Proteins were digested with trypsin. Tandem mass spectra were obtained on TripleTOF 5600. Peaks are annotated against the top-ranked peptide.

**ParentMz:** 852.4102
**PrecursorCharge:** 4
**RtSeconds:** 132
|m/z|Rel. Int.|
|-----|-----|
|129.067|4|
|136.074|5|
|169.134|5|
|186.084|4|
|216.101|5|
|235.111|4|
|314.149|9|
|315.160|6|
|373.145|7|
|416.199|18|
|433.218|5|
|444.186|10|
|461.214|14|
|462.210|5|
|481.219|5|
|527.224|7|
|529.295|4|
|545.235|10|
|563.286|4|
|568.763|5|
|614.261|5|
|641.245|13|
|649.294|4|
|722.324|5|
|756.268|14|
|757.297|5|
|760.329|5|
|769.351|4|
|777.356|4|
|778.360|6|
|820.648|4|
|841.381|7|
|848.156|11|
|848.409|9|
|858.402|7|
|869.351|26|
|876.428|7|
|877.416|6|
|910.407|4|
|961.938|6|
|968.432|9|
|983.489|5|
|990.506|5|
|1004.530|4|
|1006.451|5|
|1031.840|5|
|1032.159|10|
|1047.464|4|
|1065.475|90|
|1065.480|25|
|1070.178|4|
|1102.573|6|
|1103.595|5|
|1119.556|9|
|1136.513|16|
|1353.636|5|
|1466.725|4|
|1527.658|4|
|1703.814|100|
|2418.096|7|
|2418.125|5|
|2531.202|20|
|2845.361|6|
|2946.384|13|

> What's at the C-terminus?
It is histidine (H).

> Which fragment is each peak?
481.219 is y4 | 641.245 is y5 +C(cam) | 756.268 is y6 +D | 869.351 is y7 +L | 968.432 is y8 +V | 1065.480 is y9 +P | 1136.513 is y10 +A | 568.763 is y10(2+) | 1527.658 is y14 | 961.938 is y18(2+) | 2418.096 is y22 | 2531.202 is y23 +I | 877.416 is y24(3+) +V | 2845.361 is y26 +SQ | 2946.384 is y27 +T | 1031.840 is y28(3+) +F | 129.067 is b2 +GA | 314.149 is b4 +AN | 461.214 is b5 +F | 649.294 is b7 +TS | 777.356 is b8 +Q | 876.428 is b9 +V | 1102.573 is b11 +II | 1047.464 is y9-18 | 444.186 is b5-17 | 545.235 is b6-17 | 760.329 is b8-17 | 858.402 is b9-18 | 1466.725 is b14-18 | 433.218 is a5 | 848.156 is parent-17(4+) | 1703.814 is parent(2+) | 136.074 is immonium Y | 848.409 is parent-17(4+) 13C

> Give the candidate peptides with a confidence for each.
GAANFTSQVIIMNHPGQIGNGYAPVLDC(cam)HTSH
Confidence in the match: 0.99

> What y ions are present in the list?
y4, y5, y6, y7, y8, y9, y10, y14, y18, y22, y23, y24, y26, y27 and y28.

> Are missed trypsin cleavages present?
No, none.